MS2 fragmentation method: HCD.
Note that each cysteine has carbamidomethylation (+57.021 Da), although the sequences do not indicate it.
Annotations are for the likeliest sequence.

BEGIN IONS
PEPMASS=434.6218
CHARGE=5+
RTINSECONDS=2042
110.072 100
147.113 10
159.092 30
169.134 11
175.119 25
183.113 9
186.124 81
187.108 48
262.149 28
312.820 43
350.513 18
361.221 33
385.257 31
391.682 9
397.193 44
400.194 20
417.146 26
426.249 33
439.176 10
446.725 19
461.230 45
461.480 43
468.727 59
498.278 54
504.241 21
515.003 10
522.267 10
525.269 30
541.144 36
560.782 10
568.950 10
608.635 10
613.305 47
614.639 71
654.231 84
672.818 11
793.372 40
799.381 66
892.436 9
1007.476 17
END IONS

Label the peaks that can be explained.
110.072: imm H
159.092: imm W
175.119: y1
187.108: int. VS
262.149: y2
312.820: y7^3
350.513: y8^3
361.221: y3
391.682: y6-17^2
400.194: y6^2
439.176: int. HWD
468.727: y7^2
498.278: y4
525.269: y8^2
560.782: b10^2
568.950: y14^3
613.305: y5
614.639: y15^3
799.381: y6

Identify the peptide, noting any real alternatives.
LDVHRPVGMDIHWDHVSR
Assignment confidence: 99%
Alternatives: none in contention